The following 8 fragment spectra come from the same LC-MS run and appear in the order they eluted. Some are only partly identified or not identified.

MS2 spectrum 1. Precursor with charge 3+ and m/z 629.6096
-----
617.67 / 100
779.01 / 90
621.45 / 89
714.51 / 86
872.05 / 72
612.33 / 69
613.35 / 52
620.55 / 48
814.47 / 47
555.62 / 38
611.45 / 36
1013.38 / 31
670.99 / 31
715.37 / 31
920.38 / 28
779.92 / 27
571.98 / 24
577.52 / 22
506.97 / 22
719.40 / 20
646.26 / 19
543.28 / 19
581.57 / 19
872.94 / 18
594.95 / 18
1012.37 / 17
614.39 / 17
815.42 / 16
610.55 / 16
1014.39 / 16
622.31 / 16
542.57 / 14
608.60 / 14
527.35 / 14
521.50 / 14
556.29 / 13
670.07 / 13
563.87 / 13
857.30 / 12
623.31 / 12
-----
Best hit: GSDAESVSTGNDNKFC[Carbamidomethyl]AK
ID confidence: probable, 90%
Precursor error: -2.2 ppm | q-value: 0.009
Assigned peaks:
527.35	y9(2+)
617.67	b13(2+)
621.45	y11(2+)
646.26	b7
670.99	y12(2+)
714.51	y13(2+)
779.01	y14(2+)
814.47	y15(2+)
872.05	y16(2+)

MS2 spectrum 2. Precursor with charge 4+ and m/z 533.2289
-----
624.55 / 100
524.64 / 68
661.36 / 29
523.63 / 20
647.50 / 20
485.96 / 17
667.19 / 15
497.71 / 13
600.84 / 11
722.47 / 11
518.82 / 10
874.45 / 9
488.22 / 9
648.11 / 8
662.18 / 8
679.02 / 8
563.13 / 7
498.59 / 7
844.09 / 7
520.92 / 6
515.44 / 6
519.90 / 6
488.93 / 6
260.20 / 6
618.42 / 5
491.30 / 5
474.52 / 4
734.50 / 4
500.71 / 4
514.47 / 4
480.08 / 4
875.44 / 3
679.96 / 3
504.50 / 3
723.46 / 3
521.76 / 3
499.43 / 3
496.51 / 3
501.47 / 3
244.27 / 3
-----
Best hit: MQALDQSTC[Carbamidomethyl]HC[Carbamidomethyl]HC[Carbamidomethyl]PSGLK
ID confidence: confident, 98%
Precursor error: -2.2 ppm | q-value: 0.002
Assigned peaks:
524.64	y13(3+)
600.84	y15(3+)
624.55	y16(3+) or b16(3+)
661.36	y6
662.18	y6 13C
667.19	y17(3+) or b11(2+)
679.02	y11(2+)
722.47	y12(2+)
844.09	y14(2+)

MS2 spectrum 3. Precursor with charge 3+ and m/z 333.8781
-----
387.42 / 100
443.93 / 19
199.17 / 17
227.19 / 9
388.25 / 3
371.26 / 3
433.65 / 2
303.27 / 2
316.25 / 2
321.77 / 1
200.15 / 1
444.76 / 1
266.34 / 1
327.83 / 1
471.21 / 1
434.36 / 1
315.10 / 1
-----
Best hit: LILEIDKR
ID confidence: likely, 80%
Assigned peaks:
199.17	a2
227.19	b2
387.42	y6(2+)
443.93	y7(2+)

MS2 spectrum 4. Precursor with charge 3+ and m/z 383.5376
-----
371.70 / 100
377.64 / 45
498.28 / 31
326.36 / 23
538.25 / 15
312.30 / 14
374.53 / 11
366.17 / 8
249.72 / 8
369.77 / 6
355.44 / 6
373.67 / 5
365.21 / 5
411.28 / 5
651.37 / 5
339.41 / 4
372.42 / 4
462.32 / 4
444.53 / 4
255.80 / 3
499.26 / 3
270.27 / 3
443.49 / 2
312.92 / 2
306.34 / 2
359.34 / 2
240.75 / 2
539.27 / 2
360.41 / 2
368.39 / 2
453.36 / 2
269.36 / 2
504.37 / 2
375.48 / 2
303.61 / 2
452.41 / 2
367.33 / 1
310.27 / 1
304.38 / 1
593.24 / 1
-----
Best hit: DKFFLSTYK
ID confidence: likely, 80%
Assigned peaks:
249.72	y4(2+)
306.34	y5(2+)
326.36	b5(2+)
369.77	b6(2+)
377.64	precursor-H2O(3+)
411.28	y3
498.28	y4
499.26	y4 13C
538.25	b4
539.27	b4 13C
651.37	b5

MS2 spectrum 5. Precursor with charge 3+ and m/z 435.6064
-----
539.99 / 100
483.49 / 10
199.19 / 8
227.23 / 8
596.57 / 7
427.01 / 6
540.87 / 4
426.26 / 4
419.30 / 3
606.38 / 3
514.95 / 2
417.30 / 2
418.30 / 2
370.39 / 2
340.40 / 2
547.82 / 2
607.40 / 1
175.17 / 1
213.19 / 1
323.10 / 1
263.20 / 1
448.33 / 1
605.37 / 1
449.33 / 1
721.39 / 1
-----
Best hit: LLINHGALVNLK
ID confidence: probable, 90%
Precursor error: -0.2 ppm | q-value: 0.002
Assigned peaks:
199.19	a2
227.23	b2
483.49	y9(2+)
539.99	y10(2+)
596.57	y11(2+)

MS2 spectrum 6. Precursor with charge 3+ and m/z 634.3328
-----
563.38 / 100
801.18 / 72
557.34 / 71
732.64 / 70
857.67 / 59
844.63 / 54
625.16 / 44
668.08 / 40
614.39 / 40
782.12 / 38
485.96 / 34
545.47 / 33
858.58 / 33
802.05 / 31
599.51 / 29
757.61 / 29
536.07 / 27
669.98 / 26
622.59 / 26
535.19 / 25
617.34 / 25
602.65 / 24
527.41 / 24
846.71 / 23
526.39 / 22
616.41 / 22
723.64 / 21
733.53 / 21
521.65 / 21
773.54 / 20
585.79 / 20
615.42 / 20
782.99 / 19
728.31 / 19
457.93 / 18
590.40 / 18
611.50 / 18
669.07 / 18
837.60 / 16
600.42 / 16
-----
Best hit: unidentified

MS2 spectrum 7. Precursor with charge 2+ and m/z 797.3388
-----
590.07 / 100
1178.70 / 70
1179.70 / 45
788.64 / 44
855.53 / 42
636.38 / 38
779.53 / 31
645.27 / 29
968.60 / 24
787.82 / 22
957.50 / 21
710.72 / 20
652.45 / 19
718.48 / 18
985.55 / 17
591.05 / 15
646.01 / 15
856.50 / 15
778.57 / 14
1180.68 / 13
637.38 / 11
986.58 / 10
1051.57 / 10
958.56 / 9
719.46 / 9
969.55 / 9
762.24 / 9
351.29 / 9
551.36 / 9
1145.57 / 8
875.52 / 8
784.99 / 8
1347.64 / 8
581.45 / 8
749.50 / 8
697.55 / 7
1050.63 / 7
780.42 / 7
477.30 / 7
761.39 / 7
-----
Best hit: unknown

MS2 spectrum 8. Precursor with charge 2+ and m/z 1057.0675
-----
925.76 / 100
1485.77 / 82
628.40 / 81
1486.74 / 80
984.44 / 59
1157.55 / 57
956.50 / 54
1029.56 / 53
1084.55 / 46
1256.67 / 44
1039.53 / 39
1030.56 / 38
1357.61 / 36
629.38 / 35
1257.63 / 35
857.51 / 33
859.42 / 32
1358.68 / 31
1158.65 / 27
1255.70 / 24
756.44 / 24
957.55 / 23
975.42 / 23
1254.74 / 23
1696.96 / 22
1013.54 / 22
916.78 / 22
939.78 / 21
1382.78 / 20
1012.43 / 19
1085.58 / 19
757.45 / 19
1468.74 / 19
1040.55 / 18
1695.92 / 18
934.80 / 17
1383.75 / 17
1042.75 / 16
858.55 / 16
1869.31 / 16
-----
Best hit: unknown

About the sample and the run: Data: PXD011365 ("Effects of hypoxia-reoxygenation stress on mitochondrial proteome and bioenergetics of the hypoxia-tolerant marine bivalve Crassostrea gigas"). Sampled organism(s): Magallana gigas. Conditions of this sample: material: gill mitochondria; extract: phosphoprotein-enriched mitochondrial proteins. The digestion used trypsin. Spectra were acquired by CID fragmentation. Expect fragment mass errors of up to 0.5 m/z.